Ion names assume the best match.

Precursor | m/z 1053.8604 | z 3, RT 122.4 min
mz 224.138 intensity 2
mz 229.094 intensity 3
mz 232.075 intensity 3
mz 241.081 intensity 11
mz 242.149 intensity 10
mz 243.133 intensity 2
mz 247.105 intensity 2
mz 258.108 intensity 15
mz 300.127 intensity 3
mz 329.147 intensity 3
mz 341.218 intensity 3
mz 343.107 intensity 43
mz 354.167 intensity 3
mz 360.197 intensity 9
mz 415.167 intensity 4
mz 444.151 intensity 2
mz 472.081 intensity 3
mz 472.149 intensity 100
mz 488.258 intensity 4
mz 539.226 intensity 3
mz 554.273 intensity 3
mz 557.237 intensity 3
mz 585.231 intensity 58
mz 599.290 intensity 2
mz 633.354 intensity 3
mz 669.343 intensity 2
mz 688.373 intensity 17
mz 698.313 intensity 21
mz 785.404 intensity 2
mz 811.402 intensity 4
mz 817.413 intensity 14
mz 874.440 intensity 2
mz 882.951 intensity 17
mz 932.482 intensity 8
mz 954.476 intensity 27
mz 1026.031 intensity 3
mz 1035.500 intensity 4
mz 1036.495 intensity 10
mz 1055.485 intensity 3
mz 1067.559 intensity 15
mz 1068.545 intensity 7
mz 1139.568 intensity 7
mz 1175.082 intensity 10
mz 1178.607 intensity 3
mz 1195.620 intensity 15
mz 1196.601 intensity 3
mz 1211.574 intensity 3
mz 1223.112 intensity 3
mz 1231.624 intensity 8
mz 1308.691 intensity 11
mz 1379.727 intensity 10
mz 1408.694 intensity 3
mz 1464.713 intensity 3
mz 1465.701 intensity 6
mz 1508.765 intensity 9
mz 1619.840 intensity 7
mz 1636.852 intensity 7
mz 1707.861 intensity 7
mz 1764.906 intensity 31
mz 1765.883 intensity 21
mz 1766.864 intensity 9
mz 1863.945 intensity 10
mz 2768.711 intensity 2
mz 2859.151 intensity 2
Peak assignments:
ion	m/z
internal-NN	229.09
internal-LQ	242.15
internal-EL	243.13
internal-QE	258.11
internal-ANN	300.13
internal-AQE	329.15
b3	343.11
y3	360.20
a4	444.15
b4	472.15
y4	488.26
a5	557.24
b5	585.23
y6	688.37
b6	698.31
b7	811.40
y7	817.41
y16-NH3 2+	874.44
y16 2+	882.95
y17 2+	932.48
y8	954.48
y9	1067.56
y20 2+	1139.57
y21 2+	1175.08
y10-NH3	1178.61
y10	1195.62
y22-NH3 2+	1223.11
y22 2+	1231.62
y11	1308.69
y12	1379.73
y13	1508.77
y14	1636.85
y15	1707.86
y16	1764.91
y17	1863.95
Sequence: C[Pyro-carbamidomethyl]AQELLLANNWVGAQEALQLHESLQGQR - likely, 70% or none of these - unlikely, 30%
Neutral mass: 3158.559 Da

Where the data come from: Taxon: Homo sapiens. Recorded for this sample: strain: UM-UC-3; material: cultured cells; genotype: HDAC5 overexpression (lentiviral); health: urothelial carcinoma; medium: DMEM GlutaMAX with 10% fetal calf serum. Protease: trypsin. Acquisition details: instrument Q Exactive, fragmentation HCD.